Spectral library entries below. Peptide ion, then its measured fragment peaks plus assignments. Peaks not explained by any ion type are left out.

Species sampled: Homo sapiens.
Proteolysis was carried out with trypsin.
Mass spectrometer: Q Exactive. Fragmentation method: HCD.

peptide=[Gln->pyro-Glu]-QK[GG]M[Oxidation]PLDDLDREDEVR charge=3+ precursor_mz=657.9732
'101.072' '6' <imm(Q)>
'102.056' '6' <imm(E)>
'158.093' '3' <y1-NH3>
'175.119' '23' <y1>
'274.188' '32' <y2>
'326.182' '5' <a2>
'354.178' '18' <b2>
'402.206' '21' <y6 2+>
'403.232' '11' <y3>
'437.215' '13' <b3-CH4SO>
'491.239' '7' <y12 3+>
'501.214' '8' <b3>
'516.261' '19' <y8 2+>
'573.775' '21' <y9 2+>
'631.288' '15' <y10 2+>
'636.642' '5' <precursor-CH4SO 3+>
'687.830' '8' <y11 2+>
'727.352' '3' <y12-H2O 2+>
'727.850' '5' <y12-NH3 2+>
'736.357' '100' <y12 2+>
'777.876' '25' <y13-CH4SO 2+>
'803.405' '3' <y6>
'809.875' '11' <y13 2+>
Est. probability: 0.99